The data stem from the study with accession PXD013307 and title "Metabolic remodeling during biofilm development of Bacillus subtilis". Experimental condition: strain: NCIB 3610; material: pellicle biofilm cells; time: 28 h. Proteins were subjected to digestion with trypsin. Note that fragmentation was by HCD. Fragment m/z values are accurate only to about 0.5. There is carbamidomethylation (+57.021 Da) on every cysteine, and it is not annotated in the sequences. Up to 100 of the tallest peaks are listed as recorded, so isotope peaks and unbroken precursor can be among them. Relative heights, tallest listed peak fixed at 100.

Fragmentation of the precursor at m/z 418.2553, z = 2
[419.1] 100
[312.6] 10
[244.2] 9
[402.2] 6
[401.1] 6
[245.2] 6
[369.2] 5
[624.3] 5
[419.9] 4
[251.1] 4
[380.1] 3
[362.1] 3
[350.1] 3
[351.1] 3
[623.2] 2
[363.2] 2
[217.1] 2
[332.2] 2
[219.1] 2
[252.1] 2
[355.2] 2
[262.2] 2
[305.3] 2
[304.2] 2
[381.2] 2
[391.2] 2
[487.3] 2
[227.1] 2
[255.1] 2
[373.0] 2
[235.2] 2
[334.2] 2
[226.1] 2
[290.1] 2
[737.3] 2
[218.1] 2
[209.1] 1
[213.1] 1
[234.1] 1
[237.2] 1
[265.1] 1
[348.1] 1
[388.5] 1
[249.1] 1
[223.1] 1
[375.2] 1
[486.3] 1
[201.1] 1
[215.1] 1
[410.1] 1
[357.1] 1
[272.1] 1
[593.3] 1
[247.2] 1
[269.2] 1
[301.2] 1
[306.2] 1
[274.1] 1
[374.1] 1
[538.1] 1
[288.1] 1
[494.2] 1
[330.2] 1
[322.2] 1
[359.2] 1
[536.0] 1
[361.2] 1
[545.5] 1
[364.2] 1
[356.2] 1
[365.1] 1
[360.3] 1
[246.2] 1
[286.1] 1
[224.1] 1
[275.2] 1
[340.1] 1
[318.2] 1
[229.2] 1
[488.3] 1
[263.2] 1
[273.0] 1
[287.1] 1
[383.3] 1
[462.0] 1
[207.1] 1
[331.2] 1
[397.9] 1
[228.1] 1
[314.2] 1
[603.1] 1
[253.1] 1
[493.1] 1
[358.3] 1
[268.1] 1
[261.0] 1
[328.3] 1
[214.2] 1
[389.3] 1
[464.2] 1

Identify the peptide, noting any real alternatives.
VLHLEPK
Confidence: probable, 85%

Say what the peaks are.
244.2 y2, 373.0 y3, 486.3 y4, 623.2 y5, 312.6 y5++, 213.1 b2, 350.1 b3, 332.2 b3-H2O, 322.2 a3

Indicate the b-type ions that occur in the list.
b2 and b3.